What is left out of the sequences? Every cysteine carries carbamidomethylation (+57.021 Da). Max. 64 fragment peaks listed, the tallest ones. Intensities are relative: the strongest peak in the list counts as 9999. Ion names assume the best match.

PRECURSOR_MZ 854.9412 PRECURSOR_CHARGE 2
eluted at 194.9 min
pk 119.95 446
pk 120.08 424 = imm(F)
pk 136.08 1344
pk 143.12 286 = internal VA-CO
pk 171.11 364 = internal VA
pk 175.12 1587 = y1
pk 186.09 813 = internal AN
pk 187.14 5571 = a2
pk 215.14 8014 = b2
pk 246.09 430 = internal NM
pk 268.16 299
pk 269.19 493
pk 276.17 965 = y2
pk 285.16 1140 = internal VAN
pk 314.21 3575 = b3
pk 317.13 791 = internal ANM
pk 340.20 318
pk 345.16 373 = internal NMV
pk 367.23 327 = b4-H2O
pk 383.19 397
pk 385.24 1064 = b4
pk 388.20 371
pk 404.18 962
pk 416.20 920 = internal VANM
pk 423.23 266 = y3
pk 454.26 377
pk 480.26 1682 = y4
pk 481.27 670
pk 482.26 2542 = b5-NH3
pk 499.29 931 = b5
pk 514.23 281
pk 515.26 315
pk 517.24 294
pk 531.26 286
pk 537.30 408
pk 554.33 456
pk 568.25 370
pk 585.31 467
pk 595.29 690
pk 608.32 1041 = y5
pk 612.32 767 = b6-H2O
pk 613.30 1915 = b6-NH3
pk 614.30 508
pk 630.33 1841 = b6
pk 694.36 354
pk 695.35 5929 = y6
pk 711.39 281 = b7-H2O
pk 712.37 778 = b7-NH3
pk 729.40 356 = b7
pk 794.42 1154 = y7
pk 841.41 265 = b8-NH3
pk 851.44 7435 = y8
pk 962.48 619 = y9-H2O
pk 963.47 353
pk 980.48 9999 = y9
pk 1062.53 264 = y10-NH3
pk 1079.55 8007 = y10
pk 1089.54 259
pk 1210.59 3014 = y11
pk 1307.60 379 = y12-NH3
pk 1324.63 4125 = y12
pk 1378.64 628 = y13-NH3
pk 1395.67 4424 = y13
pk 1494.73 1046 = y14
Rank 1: TLVANMVEGVSQGFTR 99%
Modified residues: none | Calculated monoisotopic mass: 1707.8614 Da | Precursor error: +3.8 ppm | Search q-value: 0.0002 | Observed mass: 1707.868 Da | Residues the ladder does not order: T1-L2

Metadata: Protease used: trypsin. Instrument: Q Exactive; fragmentation: HCD.